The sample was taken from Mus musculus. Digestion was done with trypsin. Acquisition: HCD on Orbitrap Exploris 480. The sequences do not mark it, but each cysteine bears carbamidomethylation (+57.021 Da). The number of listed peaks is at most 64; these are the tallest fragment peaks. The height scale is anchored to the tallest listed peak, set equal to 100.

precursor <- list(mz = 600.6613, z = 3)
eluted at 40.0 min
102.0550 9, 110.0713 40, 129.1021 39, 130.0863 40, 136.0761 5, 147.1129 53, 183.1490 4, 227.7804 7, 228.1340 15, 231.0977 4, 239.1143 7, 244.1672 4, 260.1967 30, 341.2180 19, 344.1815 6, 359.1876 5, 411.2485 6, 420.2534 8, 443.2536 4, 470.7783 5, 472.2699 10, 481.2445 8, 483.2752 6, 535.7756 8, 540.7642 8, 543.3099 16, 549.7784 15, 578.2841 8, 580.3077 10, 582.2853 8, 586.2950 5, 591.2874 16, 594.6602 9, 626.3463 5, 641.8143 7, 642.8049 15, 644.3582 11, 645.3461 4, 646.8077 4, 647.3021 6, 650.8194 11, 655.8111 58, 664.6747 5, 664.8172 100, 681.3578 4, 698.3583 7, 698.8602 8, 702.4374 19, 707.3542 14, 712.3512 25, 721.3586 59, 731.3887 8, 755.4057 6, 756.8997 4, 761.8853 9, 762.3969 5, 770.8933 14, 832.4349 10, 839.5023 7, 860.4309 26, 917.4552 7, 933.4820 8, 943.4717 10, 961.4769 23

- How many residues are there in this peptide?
  It has 16 residues.

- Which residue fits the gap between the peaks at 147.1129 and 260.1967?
  Gap of 113.0838 observed, consistent with residue mass 113.0841 for leucine or isoleucine (L/I).

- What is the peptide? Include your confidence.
  RAMIATSETHTELVIK, 99%

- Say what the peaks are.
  [(102.06, "Imm-E"), (110.07, "Imm-H"), (129.10, "y_1-H2O"), (130.09, "y_1-NH3"), (147.11, "y_1"), (231.10, "int ET"), (239.11, "int TH"), (260.20, "y_2"), (344.18, "int TEL"), (359.19, "b_3"), (411.25, "y_7-H2O^2"), (420.25, "y_7^2"), (443.25, "int TELV"), (470.78, "y_8^2"), (472.27, "b_4"), (481.24, "b_9^2"), (540.76, "b_10-H2O^2"), (543.31, "b_5"), (549.78, "b_10^2"), (591.29, "b_11-H2O^2"), (594.66, "precursor-H2O^3"), (626.35, "b_6-H2O"), (644.36, "b_6"), (655.81, "b_12-H2O^2"), (664.82, "b_12^2"), (702.44, "y_6"), (712.35, "b_13-H2O^2"), (721.36, "b_13^2"), (731.39, "b_7"), (761.89, "b_14-H2O^2"), (770.89, "b_14^2"), (832.43, "a_8"), (839.50, "y_7"), (860.43, "b_8"), (933.48, "a_9"), (943.47, "b_9-H2O"), (961.48, "b_9")]

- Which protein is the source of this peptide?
  Titin (Ttn, A2ASS6), residues 31969 to 31984.